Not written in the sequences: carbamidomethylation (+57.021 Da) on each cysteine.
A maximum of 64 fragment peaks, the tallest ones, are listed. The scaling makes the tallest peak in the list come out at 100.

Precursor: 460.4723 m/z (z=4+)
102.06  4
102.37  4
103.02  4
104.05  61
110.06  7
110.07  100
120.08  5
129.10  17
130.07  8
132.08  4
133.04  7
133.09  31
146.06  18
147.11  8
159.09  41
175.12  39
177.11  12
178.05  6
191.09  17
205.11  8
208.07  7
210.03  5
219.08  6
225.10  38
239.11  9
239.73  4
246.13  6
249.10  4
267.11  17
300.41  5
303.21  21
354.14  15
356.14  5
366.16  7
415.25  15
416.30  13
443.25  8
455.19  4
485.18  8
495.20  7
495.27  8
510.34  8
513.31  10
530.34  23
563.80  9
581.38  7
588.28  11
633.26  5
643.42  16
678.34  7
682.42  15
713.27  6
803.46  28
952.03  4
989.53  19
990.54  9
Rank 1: MSHEPMHWCLNLKR
Certainty: 0.99
PTMs: only the fixed ones
Calculated mass: 1837.8538 Da
Cleavages seen: 11 of 13
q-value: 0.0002
Protein's organism: Mus musculus
Order not shown by the fragments: M1-S2, P5-M6
Explained peaks:
102.06  4 <immonium E>
102.37  4 <?>
103.02  4 <?>
104.05  61 <immonium M>
110.06  7 <?>
110.07  100 <immonium H>
120.08  5 <?>
129.10  17 <?>
130.07  8 <?>
132.08  4 <?>
133.04  7 <immonium C(cam)>
133.09  31 <?>
146.06  18 <?>
147.11  8 <?>
159.09  41 <immonium W>
175.12  39 <y_1>
177.11  12 <?>
178.05  6 <?>
191.09  17 <a_2>
205.11  8 <?>
208.07  7 <?>
210.03  5 <?>
219.08  6 <b_2>
225.10  38 <int. SH>
239.11  9 <int. HE-28>
239.73  4 <?>
246.13  6 <?>
249.10  4 <int. HE-18>
267.11  17 <int. HE>
300.41  5 <?>
303.21  21 <y_2>
354.14  15 <int. SHE>
356.14  5 <b_3>
366.16  7 <int. PMH>
415.25  15 <?>
416.30  13 <y_3>
443.25  8 <?>
455.19  4 <int. MHW>
485.18  8 <b_4>
495.20  7 <int. HEPM>
495.27  8 <y_7^2+>
510.34  8 <?>
513.31  10 <y_4-17>
530.34  23 <y_4>
563.80  9 <y_8^2+>
581.38  7 <?>
588.28  11 <?>
633.26  5 <?>
643.42  16 <y_5>
678.34  7 <?>
682.42  15 <?>
713.27  6 <b_6>
803.46  28 <y_6>
952.03  4 <?>
989.53  19 <y_7>
990.54  9 <?>

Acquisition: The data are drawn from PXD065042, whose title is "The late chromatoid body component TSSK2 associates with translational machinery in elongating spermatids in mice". Source organism: Mus musculus. The sample: strain: C57BL/6; material: testis lysate; treatment: anti-TSSK2 immunoprecipitation; extract: co-immunoprecipitation on Protein G beads. Peptides were generated by digestion with trypsin. How were the spectra acquired? On Q Exactive HF, using HCD.